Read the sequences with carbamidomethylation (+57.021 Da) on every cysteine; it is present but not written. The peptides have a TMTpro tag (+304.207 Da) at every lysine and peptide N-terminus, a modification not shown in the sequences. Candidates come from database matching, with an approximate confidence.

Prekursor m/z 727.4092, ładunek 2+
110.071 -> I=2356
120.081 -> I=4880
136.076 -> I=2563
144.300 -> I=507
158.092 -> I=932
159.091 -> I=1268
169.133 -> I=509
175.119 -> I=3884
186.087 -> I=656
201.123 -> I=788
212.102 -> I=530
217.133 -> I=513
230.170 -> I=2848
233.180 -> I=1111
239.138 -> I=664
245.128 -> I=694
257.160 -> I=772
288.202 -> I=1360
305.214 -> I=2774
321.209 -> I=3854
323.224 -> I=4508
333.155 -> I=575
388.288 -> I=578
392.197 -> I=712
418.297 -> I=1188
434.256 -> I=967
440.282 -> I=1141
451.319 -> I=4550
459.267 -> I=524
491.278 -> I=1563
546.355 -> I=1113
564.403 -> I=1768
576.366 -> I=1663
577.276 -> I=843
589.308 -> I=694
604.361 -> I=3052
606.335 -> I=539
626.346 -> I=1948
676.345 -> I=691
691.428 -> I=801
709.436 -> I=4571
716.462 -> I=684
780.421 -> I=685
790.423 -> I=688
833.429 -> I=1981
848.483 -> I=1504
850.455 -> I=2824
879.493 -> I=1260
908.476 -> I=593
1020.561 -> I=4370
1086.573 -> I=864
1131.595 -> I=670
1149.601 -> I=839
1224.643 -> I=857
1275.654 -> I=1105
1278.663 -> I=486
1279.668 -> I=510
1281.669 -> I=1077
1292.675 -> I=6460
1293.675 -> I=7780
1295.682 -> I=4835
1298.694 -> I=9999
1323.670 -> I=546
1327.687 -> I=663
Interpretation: Q[+0.9840]GIPFFGQVR
How sure: 0.99
Mods: deamidation on Q1
Formula: C62[13C]7H105N15[15N]2O17
Precursor mass error: -0.8 ppm
Share of listed intensity explained: 30%
Bond coverage: 6 of 9
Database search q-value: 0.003
Protein match: Alpha-2-macroglobulin (A2M, P01023)
Species: Homo sapiens
Order taken from the database: P4-F5, G7-V9
Peaks accounted for:
110.071 -> I=2356 n/a
120.081 -> I=4880 immonium F
136.076 -> I=2563 n/a
144.300 -> I=507 n/a
158.092 -> I=932 y1-17
159.091 -> I=1268 n/a
169.133 -> I=509 n/a
175.119 -> I=3884 y1
186.087 -> I=656 n/a
201.123 -> I=788 n/a
212.102 -> I=530 n/a
217.133 -> I=513 n/a
230.170 -> I=2848 n/a
233.180 -> I=1111 n/a
239.138 -> I=664 n/a
245.128 -> I=694 n/a
257.160 -> I=772 y2-17
288.202 -> I=1360 n/a
305.214 -> I=2774 whole tag
321.209 -> I=3854 n/a
323.224 -> I=4508 n/a
333.155 -> I=575 FGQ internal
388.288 -> I=578 n/a
392.197 -> I=712 PFF internal
418.297 -> I=1188 n/a
434.256 -> I=967 b1
440.282 -> I=1141 n/a
451.319 -> I=4550 n/a
459.267 -> I=524 y4
491.278 -> I=1563 b2
546.355 -> I=1113 n/a
564.403 -> I=1768 n/a
576.366 -> I=1663 a3
577.276 -> I=843 PFFGQ internal
589.308 -> I=694 y5-17
604.361 -> I=3052 b3
606.335 -> I=539 y5
626.346 -> I=1948 n/a
676.345 -> I=691 PFFGQV internal
691.428 -> I=801 n/a
709.436 -> I=4571 n/a
716.462 -> I=684 n/a
780.421 -> I=685 n/a
790.423 -> I=688 n/a
833.429 -> I=1981 y7-17
848.483 -> I=1504 b5
850.455 -> I=2824 y7
879.493 -> I=1260 n/a
908.476 -> I=593 n/a
1020.561 -> I=4370 y9
1086.573 -> I=864 n/a
1131.595 -> I=670 n/a
1149.601 -> I=839 n/a
1224.643 -> I=857 n/a
1275.654 -> I=1105 n/a
1278.663 -> I=486 n/a
1279.668 -> I=510 n/a
1281.669 -> I=1077 n/a
1292.675 -> I=6460 n/a
1293.675 -> I=7780 n/a
1295.682 -> I=4835 n/a
1298.694 -> I=9999 n/a
1323.670 -> I=546 n/a
1327.687 -> I=663 n/a

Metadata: This one is from Homo sapiens. The proteins were cleaved with trypsin. Precursors were fragmented using HCD; instrument: Orbitrap Exploris 480.